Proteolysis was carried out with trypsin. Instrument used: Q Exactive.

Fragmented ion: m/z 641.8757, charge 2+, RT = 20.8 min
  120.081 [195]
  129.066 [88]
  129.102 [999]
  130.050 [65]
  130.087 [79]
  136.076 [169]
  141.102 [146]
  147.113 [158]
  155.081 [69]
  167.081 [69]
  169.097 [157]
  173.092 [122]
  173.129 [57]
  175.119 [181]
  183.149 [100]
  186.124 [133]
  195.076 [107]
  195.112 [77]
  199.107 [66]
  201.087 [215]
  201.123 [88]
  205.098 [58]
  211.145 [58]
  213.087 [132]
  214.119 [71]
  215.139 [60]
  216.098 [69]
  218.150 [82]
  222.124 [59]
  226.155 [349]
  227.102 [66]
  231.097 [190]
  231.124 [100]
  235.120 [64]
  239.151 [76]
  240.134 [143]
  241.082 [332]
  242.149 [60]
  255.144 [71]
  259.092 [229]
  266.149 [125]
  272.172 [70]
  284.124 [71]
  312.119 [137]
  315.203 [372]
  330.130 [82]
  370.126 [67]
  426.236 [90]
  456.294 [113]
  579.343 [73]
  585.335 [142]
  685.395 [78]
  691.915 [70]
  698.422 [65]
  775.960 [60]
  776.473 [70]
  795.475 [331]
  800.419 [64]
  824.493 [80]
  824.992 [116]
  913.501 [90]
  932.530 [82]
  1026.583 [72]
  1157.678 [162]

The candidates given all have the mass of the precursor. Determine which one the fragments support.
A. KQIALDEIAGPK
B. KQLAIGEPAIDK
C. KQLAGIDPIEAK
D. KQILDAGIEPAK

D - KQILDAGIEPAK. Matched fragment ions of the b and y series: 3 for A, 3 for B, 4 for C and 7 for D.

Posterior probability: 90%
Ion assignments:
129.102: y1-H2O
130.087: y1-NH3
147.113: y1
201.123: y2-NH3
218.150: y2
239.151: b2-H2O
240.134: b2-NH3
315.203: y3
426.236: y4-H2O
685.395: y7
800.419: y8
913.501: y9
1026.583: y10